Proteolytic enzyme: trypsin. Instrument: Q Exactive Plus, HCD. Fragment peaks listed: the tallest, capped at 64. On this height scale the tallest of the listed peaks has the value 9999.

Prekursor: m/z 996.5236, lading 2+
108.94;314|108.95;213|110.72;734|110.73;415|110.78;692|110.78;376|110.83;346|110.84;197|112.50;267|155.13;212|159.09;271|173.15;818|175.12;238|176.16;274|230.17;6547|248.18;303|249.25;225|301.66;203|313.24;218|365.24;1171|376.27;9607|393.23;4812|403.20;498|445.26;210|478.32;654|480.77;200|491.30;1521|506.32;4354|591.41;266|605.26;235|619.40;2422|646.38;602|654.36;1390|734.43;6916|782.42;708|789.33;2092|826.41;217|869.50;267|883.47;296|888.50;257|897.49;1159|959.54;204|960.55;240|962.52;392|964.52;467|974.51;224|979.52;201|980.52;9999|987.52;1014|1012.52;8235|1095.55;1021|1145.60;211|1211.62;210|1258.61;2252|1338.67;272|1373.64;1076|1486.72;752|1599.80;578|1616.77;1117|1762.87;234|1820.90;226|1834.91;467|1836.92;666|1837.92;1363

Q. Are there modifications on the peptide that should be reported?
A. Yes (a TMT 6/10/11-plex tag on the N-terminus and a TMT 6/10/11-plex tag on K12).

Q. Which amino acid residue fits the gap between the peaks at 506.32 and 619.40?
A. With a residue mass of 113.08, leucine or isoleucine (L/I) matches the gap of 113.08.

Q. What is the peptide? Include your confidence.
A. (tmt)-YLLDYDPTQYDK(tmt)
Conf.: high
Next best: n/a

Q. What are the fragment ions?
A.
376.27,y1
491.30,y2
654.36,y3
782.42,y4
883.47,y5
980.52,y6
1095.55,y7
1258.61,y8
1373.64,y9
1486.72,y10
1599.80,y11
393.23,b1
506.32,b2
619.40,b3
734.43,b4
897.49,b5
1012.52,b6
1338.67,b9
1616.77,b11
962.52,y6-18
365.24,a1
478.32,a2
591.41,a3
869.50,a5
987.52,precursor-18(2+)
605.26,internal-PTQYD
230.17,whole tag

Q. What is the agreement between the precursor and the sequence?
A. m/z (calc) = 996.5220; error = +1.7 ppm.